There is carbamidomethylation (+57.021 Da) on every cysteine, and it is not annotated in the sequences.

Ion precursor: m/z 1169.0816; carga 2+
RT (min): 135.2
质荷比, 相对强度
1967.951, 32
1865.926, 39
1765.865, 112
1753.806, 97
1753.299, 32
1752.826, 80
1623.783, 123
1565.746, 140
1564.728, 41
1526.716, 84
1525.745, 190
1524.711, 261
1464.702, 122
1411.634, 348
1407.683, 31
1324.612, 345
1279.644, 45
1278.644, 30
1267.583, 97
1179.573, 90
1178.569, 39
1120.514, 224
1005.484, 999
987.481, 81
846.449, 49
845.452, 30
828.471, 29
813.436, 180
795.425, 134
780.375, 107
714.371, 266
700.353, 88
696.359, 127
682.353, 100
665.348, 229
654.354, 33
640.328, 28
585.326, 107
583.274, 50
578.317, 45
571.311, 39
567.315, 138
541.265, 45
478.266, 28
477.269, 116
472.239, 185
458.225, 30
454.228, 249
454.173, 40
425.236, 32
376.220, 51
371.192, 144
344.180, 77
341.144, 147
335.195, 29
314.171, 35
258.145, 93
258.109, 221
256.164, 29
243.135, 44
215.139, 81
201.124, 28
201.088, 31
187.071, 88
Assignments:
y3 +TQK 376.220
y4 +T 477.269
y5 +T 578.317
y6 +S 665.348
y7 +D 780.375
y9 +PQ 1005.484
y10 +D 1120.514
y11 +F 1267.583
y12 +G 1324.612
y13 +S 1411.634
y14 +I 1524.711
y15 +V 1623.783
y16 +E 1752.826
y17 +L 1865.926
b2 +DA 187.071
b3 +A 258.109
b4 +L 371.192
b5 +T 472.239
b6 +L 585.326
b7 +E 714.371
b8 +V 813.436
y2-17 258.145
y9-18 987.481
b5-18 454.228
b6-18 567.315
b7-18 696.359
b8-18 795.425
IS internal 201.124
LT internal 215.139
LE internal 243.135
AAL internal 256.164
DPQ internal 341.144
TLE internal 344.180
Ranking:
1. DAALTLEVISGFDPQDSTTTQK (confidence 99%)
Elemental formula: C100H161N25O39
Calculated mass: 2336.1384 Da
Precursor mass error: +4.4 ppm
Share of listed intensity explained: 75%
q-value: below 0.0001
Measured neutral mass: 2336.149 Da

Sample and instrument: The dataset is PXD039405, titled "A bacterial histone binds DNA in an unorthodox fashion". Recorded for this sample: organism: Bdellovibrio bacteriovorus; material: cells; extract: whole cell extract; method: Q Exactive, HCD, 120 min gradient. Proteolysis was carried out with trypsin. Fragmentation was done with HCD.